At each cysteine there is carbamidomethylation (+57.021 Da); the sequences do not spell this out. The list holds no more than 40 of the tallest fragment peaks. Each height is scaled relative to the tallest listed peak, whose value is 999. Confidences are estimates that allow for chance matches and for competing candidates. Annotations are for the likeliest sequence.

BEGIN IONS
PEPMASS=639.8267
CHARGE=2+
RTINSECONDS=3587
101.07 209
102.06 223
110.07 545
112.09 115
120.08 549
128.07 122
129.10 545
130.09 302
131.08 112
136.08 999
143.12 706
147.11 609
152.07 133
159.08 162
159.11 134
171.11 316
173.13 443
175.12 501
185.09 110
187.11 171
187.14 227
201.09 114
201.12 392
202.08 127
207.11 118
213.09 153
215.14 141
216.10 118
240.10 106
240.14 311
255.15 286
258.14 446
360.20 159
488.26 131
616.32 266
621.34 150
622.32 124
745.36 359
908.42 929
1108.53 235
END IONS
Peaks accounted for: 175.12 (y1) | 360.20 (y4) | 488.26 (y5) | 616.32 (y6) | 745.36 (y7) | 908.42 (y8) | 1108.53 (y10) | 171.11 (b2) | 258.14 (b3) | 240.14 (b3-H2O) | 143.12 (a2) | 173.13 (IS-CO internal) | 201.12 (IS internal) | 101.07 (imm(Q)) | 102.06 (imm(E)) | 112.09 (imm(R-NH3)) | 136.08 (imm(Y))
Call: GISIYEQQGGAR
Probability: 99%
Theoretical neutral mass: 1277.6364 Da
Intensity explained: 57%
Bonds covered: 8 of 11
Precursor neutral mass: 1277.639 Da
Order not shown by the fragments: G1-I2, G9-A11

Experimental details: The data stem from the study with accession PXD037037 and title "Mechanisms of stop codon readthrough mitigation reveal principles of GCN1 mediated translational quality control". Species listed for the study: Caenorhabditis elegans and Homo sapiens. The digestion used trypsin. Which instrument and fragmentation? Q Exactive HF and HCD.